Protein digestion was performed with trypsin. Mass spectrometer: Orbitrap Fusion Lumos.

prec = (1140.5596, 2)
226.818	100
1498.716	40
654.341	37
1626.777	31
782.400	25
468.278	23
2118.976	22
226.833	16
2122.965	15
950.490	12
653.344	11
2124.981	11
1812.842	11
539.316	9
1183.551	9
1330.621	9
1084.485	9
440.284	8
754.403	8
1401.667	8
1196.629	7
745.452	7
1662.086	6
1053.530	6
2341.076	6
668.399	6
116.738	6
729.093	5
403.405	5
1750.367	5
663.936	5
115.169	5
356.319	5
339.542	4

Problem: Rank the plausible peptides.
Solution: (+304.21)-YADQPAFVNMGEVMTFR - near certain

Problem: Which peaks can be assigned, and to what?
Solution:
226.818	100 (unassigned)
1498.716	40 (unassigned)
654.341	37 (b3)
1626.777	31 (y14)
782.400	25 (b4)
468.278	23 (b1)
2118.976	22 (unassigned)
226.833	16 (unassigned)
2122.965	15 (unassigned)
950.490	12 (b6)
653.344	11 (y5)
2124.981	11 (unassigned)
1812.842	11 (y16)
539.316	9 (b2)
1183.551	9 (y10)
1330.621	9 (y11)
1084.485	9 (y9)
440.284	8 (a1)
754.403	8 (a4)
1401.667	8 (y12)
1196.629	7 (b8)
745.452	7 (unassigned)
1662.086	6 (unassigned)
1053.530	6 (unassigned)
2341.076	6 (unassigned)
668.399	6 (unassigned)
116.738	6 (unassigned)
729.093	5 (unassigned)
403.405	5 (unassigned)
1750.367	5 (unassigned)
663.936	5 (unassigned)
115.169	5 (unassigned)
356.319	5 (unassigned)
339.542	4 (unassigned)

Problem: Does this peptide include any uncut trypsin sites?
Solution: No missed sites.